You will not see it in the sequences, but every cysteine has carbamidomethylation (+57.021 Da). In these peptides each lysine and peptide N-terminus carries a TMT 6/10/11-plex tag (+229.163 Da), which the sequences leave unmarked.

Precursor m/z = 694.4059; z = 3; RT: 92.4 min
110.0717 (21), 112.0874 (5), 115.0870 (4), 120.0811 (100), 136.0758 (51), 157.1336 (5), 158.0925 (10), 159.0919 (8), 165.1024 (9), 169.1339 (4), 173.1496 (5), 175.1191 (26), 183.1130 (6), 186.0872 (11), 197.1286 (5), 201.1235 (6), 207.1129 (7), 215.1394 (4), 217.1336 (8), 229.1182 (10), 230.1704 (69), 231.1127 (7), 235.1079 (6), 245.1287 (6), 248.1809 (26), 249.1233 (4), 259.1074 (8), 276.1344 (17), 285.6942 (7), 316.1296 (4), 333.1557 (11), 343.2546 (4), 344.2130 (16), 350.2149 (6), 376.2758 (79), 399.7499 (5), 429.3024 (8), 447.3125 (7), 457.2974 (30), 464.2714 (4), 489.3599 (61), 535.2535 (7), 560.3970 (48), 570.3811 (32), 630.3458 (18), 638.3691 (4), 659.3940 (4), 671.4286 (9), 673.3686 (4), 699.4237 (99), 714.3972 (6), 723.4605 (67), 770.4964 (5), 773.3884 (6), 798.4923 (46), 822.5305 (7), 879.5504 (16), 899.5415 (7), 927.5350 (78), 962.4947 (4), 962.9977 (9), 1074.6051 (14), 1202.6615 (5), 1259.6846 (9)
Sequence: NILEVEFQGVYALK 99%
Mods: only the fixed ones
Calculated monoisotopic mass: 2080.1974 Da
Precursor error: -0.7 ppm
Source protein: Circadian clock oscillator protein KaiB (kaiB, Q79PF5)
Position in protein: 29-42
Species: Synechococcus elongatus
Order not shown by the fragments: none
Fragment matches:
110.0717 21 none
112.0874 5 none
115.0870 4 none
120.0811 100 immonium F
136.0758 51 immonium Y
157.1336 5 none
158.0925 10 internal QG-CO
159.0919 8 none
165.1024 9 none
169.1339 4 none
173.1496 5 none
175.1191 26 none
183.1130 6 none
186.0872 11 internal QG
197.1286 5 none
201.1235 6 internal EV-CO
207.1129 7 internal YA-CO
215.1394 4 none
217.1336 8 none
229.1182 10 internal EV
230.1704 69 cleaved tag
231.1127 7 none
235.1079 6 internal YA
245.1287 6 none
248.1809 26 none
249.1233 4 none
259.1074 8 none
276.1344 17 internal FQ
285.6942 7 none
316.1296 4 none
333.1557 11 internal FQG
343.2546 4 none
344.2130 16 b1
350.2149 6 none
376.2758 79 y1
399.7499 5 none
429.3024 8 a2
447.3125 7 none
457.2974 30 b2
464.2714 4 none
489.3599 61 y2
535.2535 7 none
560.3970 48 y3
570.3811 32 b3
630.3458 18 none
638.3691 4 none
659.3940 4 none
671.4286 9 a4
673.3686 4 none
699.4237 99 b4
714.3972 6 none
723.4605 67 y4
770.4964 5 a5
773.3884 6 none
798.4923 46 b5
822.5305 7 y5
879.5504 16 y6
899.5415 7 a6
927.5350 78 b6
962.4947 4 none
962.9977 9 none
1074.6051 14 b7
1202.6615 5 b8
1259.6846 9 b9

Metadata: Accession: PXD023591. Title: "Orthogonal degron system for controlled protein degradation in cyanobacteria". Derived from Synechococcus elongatus PCC 7942 = FACHB-805. Acetone precipitation, TFE-assisted reduction/alkylation, trypsin/LysC digestion, C18 StageTip cleanup, TMT labelling and pooling; nanoLC C18 125-min gradient on Q Exactive HF-X, top-15 HCD DDA. The sample: strain: PCC 7942; method: TMT labelling, nanoLC-MS/MS Q Exactive HF-X, HCD DDA; mixed conditions: uninduced, 2 h induced, 4 h induced degron system (3 replicates each). Digestion was done with trypsin.